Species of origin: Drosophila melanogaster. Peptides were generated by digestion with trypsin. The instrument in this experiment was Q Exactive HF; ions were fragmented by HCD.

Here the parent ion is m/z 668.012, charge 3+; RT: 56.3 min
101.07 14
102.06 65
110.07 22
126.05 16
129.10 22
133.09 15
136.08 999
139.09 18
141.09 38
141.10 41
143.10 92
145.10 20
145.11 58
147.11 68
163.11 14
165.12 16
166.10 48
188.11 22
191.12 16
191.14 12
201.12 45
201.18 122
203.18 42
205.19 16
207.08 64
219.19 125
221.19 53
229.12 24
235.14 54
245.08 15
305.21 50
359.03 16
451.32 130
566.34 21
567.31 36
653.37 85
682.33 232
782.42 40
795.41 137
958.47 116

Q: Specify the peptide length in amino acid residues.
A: Peptide length = 11 residues.

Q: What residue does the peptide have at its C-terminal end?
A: Lysine (K)

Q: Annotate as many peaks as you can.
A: y1 +K[iTRAQ8plex] at 451.32 | y2 +D at 566.34 | y3 +S at 653.37 | y4 +E at 782.42 | b2 +[iTRAQ8plex]-FD at 567.31 | b3 +D at 682.33 | b4 +I at 795.41 | b5 +Y at 958.47 | internal DI-CO at 201.12 | internal DI at 229.12 | immonium E at 102.06 | immonium Y at 136.08 | cleaved tag at 305.21

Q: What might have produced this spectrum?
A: [iTRAQ8plex]-FDDIYYVESDK[iTRAQ8plex] - almost certain

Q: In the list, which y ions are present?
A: y1, y2, y3 and y4.

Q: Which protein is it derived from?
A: AT20732p (Dmel\CG33340, Q8IMW8), residues 86 to 96; it is shared, with other genes numbering 1.